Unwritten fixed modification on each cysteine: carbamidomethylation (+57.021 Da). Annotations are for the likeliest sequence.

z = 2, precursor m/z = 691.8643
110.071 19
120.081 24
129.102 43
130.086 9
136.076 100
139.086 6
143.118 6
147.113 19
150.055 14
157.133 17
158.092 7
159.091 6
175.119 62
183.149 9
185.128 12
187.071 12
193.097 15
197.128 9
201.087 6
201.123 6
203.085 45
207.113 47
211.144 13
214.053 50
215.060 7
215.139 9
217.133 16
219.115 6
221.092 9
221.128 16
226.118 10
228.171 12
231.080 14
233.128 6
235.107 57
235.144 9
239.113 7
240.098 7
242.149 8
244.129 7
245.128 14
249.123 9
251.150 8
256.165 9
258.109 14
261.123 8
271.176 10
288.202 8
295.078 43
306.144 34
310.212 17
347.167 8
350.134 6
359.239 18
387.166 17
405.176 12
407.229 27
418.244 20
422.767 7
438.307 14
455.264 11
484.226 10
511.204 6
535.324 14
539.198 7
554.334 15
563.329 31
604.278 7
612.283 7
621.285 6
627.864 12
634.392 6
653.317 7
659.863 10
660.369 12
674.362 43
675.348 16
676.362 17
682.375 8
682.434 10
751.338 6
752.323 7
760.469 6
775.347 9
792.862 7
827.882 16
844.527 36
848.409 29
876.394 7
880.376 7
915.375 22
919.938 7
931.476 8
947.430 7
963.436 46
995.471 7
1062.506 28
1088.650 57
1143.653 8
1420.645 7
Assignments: 147.113 (y1) | 407.229 (y3) | 535.324 (y4) | 634.392 (y5) | 844.527 (y7) | 422.767 (y7(2+)) | 1088.650 (y9) | 295.078 (b2) | 539.198 (b4) | 848.409 (b7) | 129.102 (y1-18) | 130.086 (y1-17) | 231.080 (b2-64) | 511.204 (a4) | 659.863 (parent-64(2+)) | 310.212 (internal-PIV) | 438.307 (internal-PIVK) | 455.264 (internal-PFPI) | 554.334 (internal-PFPIV) | 120.081 (F immonium) | 136.076 (Y immonium) | 660.369 (parent-64(2+) 13C)
Peptide matches:
- M[Oxidation]M[Oxidation]PFPIVKPYK	firm
PTMs: oxidation on M1 and oxidation on M2
Chemical formula: C66H103N13O15S2
Calculated mass: 1381.7138 Da
Precursor error: +0.2 ppm
Matched intensity: 32%
Backbone bonds with an ion: 6 of 10
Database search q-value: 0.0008
Observed mass: 1381.714 Da
Order not fixed by the main ion series: P3-F4, P5-I6, P9-Y10

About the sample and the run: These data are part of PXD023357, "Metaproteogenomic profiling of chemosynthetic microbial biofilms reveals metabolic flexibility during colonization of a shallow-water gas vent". Metaproteogenomic study of filamentous chemosynthetic microbial biofilms at a shallow-water CO2/H2S gas vent, comparing a young biofilm (grown 4 days on glass slides) with an established filament community on rocks. One sample of each stage was analysed by label-free metaproteomics, with metagenomes used for protein identification. Recorded for this sample: organism: microbial mat metagenome (Epsilon- and Gammaproteobacteria); material: filamentous microbial biofilm; setting: shallow-water marine gas vent, about 3 m depth; extract: total protein, Laemmli buffer and urea, in-gel trypsin digest; method: label-free nanoLC-MS/MS, C18, Q Exactive HF, data-dependent acquisition. The peptides result from digestion with trypsin.